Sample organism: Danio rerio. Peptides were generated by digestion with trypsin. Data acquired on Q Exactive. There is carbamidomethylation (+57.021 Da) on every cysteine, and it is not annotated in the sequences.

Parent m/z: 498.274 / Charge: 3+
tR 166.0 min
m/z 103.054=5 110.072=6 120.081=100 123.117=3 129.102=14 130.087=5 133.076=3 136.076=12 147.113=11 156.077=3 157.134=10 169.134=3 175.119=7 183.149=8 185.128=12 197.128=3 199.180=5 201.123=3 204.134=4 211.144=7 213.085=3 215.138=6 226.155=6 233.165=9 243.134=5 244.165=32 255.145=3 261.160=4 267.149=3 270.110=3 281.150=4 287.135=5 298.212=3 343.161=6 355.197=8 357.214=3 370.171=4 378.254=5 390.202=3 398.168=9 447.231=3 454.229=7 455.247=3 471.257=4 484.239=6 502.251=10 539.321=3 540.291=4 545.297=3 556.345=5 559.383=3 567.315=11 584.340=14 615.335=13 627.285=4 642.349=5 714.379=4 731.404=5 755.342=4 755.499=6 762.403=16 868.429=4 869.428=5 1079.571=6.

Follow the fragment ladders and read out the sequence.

The precursor has m/z 498.274 and charge 3+, which gives a neutral mass of 1491.800 Da.

For the y series, read from the C-terminus and start from water plus a proton (19.018):
y1 147.113: +128.095 = K
y2 244.165: +97.052 = P
y4 502.251: +258.086 = a mass that would fit E + E
y5 615.335: +113.084 = L/I
y6 762.403: +147.068 = F
Gap between the last y ion and the whole peptide (MH+): 730.40 = a gap that this step does not resolve

We read the b series from the N-terminus, starting from a proton (1.007):
b? 357.214: +356.207 = a gap that this step does not resolve
b? 471.257: +114.043 = N
b? 584.340: +113.083 = L/I
b? 731.404: +147.064 = F

These steps get as far as [356.207 Da]NLFFL[258.086 Da]PK, leaving the gaps open. I and L are not distinguished.

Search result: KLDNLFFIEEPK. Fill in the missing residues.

KLD accounts for the 356.207 gap (calc. 356.206).
EE accounts for the 258.086 gap (calc. 258.085).
Peptide mass: 1491.797 Da (calculated).

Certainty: 0.99
Labelled peaks:
120.081,immonium F
129.102,y1-H2O
130.087,y1-NH3
147.113,y1
215.138,IE-CO internal
226.155,y2-H2O
233.165,LF-CO internal
243.134,IE internal
244.165,y2
261.160,LF internal
343.161,LDN internal
355.197,y3-H2O
357.214,b3
390.202,FIE internal
454.229,b4-NH3
471.257,b4
484.239,y4-H2O
502.251,y4
556.345,a5
567.315,b5-NH3
584.340,b5
615.335,y5
714.379,b6-NH3
731.404,b6
762.403,y6
Probably co-isolated: IALLPLLQAEHDR, charge 3, m/z 496.96; its peaks: y1 175.119, b2 185.128, b3 298.212, y5 627.285, y6 755.342, y7 868.429